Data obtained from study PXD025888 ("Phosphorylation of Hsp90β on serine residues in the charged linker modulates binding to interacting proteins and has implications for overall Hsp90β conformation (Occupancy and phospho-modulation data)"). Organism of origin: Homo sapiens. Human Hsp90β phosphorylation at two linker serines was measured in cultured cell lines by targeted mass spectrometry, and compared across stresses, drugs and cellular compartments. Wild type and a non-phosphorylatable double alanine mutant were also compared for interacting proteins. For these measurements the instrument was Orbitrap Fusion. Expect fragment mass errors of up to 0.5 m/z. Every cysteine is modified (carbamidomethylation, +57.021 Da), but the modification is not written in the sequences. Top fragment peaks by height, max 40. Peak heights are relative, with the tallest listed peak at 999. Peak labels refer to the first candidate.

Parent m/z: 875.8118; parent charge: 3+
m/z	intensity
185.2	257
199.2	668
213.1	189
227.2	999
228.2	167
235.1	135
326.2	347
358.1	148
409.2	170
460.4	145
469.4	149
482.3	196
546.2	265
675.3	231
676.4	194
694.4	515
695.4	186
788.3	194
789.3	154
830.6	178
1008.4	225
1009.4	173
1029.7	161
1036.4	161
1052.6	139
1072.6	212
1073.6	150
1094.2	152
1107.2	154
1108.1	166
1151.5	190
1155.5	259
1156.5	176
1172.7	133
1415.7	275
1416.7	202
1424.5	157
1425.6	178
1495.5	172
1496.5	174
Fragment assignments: none made
Peptide call: unidentified
Precursor neutral mass: 2624.414 Da